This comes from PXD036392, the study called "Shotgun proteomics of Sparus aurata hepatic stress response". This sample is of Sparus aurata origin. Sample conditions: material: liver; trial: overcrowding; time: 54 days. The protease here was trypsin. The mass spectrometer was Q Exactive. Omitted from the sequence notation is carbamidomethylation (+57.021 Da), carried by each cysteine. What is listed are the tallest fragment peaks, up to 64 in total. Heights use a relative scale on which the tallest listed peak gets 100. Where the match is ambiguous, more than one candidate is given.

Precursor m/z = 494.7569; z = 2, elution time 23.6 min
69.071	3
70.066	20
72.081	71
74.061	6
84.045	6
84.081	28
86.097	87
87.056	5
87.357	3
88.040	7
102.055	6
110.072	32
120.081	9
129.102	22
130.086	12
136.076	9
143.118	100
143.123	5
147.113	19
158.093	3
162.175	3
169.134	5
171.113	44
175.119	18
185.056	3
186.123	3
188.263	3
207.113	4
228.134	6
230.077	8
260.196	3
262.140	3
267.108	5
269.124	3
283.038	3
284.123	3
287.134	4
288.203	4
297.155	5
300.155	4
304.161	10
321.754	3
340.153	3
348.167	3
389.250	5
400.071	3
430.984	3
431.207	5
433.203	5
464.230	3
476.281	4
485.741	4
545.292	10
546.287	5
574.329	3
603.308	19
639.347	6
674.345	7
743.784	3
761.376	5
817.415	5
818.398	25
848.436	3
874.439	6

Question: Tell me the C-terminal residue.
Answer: Arginine (R).

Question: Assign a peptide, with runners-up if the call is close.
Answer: AVGSAGLEER (confident)

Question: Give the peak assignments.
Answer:
* 175.119 = y1
* 304.161 = y2
* 433.203 = y3
* 546.287 = y4
* 603.308 = y5
* 674.345 = y6
* 761.376 = y7
* 818.398 = y8
* 171.113 = b2
* 228.134 = b3
* 158.093 = y1-NH3
* 287.134 = y2-NH3
* 297.155 = b4-H2O
* 143.118 = a2
* 300.155 = int(GLE)
* 72.081 = immonium V
* 84.045 = immonium E-H2O
* 86.097 = immonium L/I
* 102.055 = immonium E

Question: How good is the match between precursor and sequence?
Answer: Compared with the calculated m/z (494.7565), the error amounts to +0.7 ppm.

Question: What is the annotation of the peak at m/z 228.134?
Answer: That peak, m/z 228.134, is b3: the first 3 residues (AVG), charge 1+.